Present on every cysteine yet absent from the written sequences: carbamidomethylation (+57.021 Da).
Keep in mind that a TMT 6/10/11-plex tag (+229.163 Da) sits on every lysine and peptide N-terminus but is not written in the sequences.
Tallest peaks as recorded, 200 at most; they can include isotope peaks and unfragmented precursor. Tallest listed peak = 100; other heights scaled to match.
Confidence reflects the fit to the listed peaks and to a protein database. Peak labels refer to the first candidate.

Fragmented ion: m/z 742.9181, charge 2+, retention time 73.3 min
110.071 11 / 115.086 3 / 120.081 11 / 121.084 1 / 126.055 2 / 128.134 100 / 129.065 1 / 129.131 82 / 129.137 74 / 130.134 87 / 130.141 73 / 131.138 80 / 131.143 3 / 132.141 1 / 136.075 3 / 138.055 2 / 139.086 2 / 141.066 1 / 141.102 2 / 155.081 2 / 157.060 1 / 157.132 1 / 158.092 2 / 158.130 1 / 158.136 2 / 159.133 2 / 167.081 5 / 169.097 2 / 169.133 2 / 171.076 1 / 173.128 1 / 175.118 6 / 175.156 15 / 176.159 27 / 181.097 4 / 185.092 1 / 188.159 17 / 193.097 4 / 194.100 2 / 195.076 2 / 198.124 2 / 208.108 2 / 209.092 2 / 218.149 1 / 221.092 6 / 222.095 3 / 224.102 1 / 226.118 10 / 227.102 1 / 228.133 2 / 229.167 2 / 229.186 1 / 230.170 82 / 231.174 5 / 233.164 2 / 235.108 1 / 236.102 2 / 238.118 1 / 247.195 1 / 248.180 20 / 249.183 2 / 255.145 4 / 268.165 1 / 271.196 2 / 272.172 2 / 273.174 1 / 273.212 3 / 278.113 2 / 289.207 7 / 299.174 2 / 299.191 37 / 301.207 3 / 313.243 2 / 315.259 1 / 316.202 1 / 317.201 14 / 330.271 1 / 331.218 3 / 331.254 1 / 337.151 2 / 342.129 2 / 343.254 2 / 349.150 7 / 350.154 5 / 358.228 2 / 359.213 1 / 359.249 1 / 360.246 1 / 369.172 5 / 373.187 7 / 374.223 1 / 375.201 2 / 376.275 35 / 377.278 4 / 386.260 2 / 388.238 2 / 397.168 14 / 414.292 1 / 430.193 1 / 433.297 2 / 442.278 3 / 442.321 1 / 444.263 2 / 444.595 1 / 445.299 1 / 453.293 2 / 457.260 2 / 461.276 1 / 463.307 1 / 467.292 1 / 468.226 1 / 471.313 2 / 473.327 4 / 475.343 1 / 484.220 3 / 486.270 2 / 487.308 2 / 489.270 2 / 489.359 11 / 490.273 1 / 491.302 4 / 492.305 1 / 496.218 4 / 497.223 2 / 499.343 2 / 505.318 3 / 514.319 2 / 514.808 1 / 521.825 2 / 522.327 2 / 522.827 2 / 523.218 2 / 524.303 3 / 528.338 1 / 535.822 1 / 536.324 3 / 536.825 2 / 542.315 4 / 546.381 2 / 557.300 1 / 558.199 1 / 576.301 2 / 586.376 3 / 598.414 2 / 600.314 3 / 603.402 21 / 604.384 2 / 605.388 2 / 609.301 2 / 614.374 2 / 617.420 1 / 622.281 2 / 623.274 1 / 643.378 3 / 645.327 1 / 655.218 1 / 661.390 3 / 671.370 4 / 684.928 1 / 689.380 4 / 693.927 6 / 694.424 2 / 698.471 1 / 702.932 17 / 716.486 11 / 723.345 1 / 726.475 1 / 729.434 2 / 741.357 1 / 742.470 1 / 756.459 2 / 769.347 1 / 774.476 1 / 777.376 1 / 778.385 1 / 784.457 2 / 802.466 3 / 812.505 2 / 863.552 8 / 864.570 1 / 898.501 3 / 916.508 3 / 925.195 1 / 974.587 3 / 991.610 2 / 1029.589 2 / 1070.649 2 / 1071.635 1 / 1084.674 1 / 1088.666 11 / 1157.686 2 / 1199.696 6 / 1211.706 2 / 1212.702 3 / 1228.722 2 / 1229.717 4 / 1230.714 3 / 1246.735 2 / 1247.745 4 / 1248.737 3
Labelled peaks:
y1: 376.28
y2: 489.36
y3: 603.40
y4: 716.49
y5: 863.55
y6: 991.61
y7: 1088.67
b1: 397.17
b3: 622.28
b4: 769.35
y1-NH3: 359.25
y3-NH3: 586.38
y4-H2O: 698.47
y6-NH3: 974.59
y7-NH3: 1071.64
y7-NH3++: 536.32
b3-H3PO4: 524.30
b4-H3PO4: 671.37
b5-H3PO4: 784.46
b6-H3PO4: 898.50
a1: 369.17
a4: 741.36
precursor-H3PO4++: 693.93
internal-PQF: 373.19
internal-FIN: 375.20
internal-PQFI: 486.27
internal-PQFIN: 600.31
immonium F: 120.08
cleaved tag: 230.17
reporter ion: 128.13
reporter ion: 129.13
reporter ion: 129.14
reporter ion: 130.13
reporter ion: 130.14
reporter ion: 131.14
reporter ion: 131.14
immonium F isotope: 121.08
reporter ion isotope: 132.14
cleaved tag isotope: 231.17
y1 isotope: 377.28
y7-NH3++ isotope: 536.83
precursor-H3PO4++ isotope: 694.42
Best hit: S[Phospho]PQFINLK (99%)
Modifications: phosphorylation on S1 | Chemical formula: C60[13C]8H112N13[15N]2O19P | Monoisotopic mass: 1483.8206 Da | Share of listed intensity explained: 62% | Bond coverage: 7 of 7 | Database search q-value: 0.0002 | Neutral mass: 1483.822 Da | Order not fixed by the main ion series: none

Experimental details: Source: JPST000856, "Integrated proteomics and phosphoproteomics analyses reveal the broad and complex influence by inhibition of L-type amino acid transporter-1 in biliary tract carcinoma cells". Origin (species): Homo sapiens. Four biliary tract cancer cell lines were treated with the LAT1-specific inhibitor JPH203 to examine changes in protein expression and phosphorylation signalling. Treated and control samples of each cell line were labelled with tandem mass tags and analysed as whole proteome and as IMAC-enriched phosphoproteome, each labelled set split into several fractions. Experimental condition: strain: KKU-213; material: biliary tract cancer cells; extract: IMAC phosphopeptide enrichment. Proteins were subjected to digestion with trypsin. The instrument in this experiment was Q Exactive.